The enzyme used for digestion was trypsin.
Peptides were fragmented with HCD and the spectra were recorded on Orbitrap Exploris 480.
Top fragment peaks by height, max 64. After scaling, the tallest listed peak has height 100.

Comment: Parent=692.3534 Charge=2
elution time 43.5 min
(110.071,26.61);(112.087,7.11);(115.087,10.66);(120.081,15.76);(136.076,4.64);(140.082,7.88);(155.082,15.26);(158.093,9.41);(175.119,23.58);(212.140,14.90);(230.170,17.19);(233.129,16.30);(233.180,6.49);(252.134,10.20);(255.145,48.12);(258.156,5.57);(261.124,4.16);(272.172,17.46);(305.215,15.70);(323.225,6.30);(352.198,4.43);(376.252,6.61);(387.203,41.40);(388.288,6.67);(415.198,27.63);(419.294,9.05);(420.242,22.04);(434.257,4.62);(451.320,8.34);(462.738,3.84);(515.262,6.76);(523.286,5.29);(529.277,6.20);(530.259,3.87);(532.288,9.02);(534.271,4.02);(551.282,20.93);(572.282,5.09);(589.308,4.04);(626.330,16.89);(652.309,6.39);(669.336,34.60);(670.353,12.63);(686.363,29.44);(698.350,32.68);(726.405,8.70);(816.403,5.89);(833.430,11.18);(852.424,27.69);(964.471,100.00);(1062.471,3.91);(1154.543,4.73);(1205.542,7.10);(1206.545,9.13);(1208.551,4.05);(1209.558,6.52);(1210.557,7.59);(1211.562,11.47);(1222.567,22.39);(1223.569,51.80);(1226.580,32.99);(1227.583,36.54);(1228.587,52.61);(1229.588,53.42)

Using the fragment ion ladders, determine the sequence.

Precursor m/z 692.3534 at 2+ works out to 1382.692 Da neutral mass.

Beginning at water plus a proton (19.018), read the y ions from the C-terminus:
y1 175.119: +156.101 = R
y2 272.172: +97.053 = P
y4 532.288: +260.116 = a gap that may be L/I + M(+15.99), or P + Y (this step gives no order)
y5 589.308: +57.020 = G
y6 686.363: +97.055 = P
y7 833.430: +147.067 = F
y8 964.471: +131.041 = M
Taking the last y ion from MH+ leaves 419.23 = D with the terminal +304.21

b ladder (N-terminus first), start = proton (1.007):
b1 420.242: +419.235 = D with the terminal +304.21
b2 551.282: +131.040 = M
b3 698.350: +147.068 = F
b5 852.424: +154.074 = a gap that may be G + P (this step gives no order)

Sequence with mass gaps: (+304.21)-DMFPG[gap 260.116]PR.

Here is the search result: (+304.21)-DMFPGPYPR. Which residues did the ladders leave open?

PY weighs 260.116, for the gap of 260.116.
Whole peptide: calculated 1382.698 Da, measured 1382.692.

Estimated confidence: very high, 99%
Annotation: 175.119 (y1), 272.172 (y2), 532.288 (y4), 589.308 (y5), 686.363 (y6), 833.430 (y7), 964.471 (y8), 420.242 (b1), 551.282 (b2), 698.350 (b3), 852.424 (b5), 158.093 (y1-NH3), 255.145 (y2-NH3), 515.262 (y4-NH3), 572.282 (y5-NH3), 669.336 (y6-NH3), 816.403 (y7-NH3), 523.286 (a2), 670.353 (a3), 155.082 (PG internal), 233.129 (PY-CO internal), 252.134 (PGP internal), 261.124 (PY internal), 415.198 (PGPY internal), 112.087 (Imm-R-NH3), 120.081 (Imm-F), 136.076 (Imm-Y), 305.215 (whole tag)